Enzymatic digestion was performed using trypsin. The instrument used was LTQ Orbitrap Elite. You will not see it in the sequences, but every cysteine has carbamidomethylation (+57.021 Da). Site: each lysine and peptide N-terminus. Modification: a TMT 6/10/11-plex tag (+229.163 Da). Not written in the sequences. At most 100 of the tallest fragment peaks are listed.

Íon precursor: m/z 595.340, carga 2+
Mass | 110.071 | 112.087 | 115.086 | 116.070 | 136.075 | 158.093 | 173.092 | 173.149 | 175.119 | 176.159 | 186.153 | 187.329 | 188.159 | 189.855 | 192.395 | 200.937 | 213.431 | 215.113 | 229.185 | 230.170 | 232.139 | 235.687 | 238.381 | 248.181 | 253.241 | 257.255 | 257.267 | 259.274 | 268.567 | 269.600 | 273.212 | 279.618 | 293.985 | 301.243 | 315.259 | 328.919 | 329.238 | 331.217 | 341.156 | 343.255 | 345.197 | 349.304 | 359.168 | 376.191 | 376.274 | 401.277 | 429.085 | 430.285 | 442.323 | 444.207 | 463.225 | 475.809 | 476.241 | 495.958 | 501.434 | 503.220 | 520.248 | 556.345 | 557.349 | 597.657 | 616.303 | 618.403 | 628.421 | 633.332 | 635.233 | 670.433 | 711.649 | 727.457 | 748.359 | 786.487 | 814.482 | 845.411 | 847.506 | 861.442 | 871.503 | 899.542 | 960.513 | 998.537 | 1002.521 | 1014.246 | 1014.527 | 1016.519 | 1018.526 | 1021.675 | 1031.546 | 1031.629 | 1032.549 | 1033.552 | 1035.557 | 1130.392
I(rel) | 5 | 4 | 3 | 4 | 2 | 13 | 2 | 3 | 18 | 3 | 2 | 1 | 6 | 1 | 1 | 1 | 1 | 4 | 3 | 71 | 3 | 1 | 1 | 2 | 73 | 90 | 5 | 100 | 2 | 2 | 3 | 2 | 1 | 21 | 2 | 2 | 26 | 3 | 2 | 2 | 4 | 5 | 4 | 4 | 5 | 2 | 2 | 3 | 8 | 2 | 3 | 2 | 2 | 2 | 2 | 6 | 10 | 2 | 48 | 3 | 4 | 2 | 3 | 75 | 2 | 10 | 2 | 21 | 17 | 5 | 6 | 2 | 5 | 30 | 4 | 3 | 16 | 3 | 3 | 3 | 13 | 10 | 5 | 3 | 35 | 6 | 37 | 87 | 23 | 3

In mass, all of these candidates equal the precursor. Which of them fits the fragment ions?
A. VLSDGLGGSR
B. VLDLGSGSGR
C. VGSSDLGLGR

B - VLDLGSGSGR. Matching the b and y ions to the spectrum gives 8 for A, 15 for B and 4 for C.

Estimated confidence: 99%
Interpreted peaks:
mz,ion
633.33,y7
230.17,intact tag
557.35,b3
861.44,y9
329.24,b1
727.46,b5
301.24,a1
175.12,y1
748.36,y8
158.09,y1-NH3
520.25,y6
670.43,b4
442.32,b2
814.48,b6
503.22,y6-NH3
786.49,a6
215.11,y2-NH3
616.30,y7-NH3
359.17,y4-NH3
112.09,R-NH3 immonium
376.19,y4
871.50,b7
463.23,y5
232.14,y2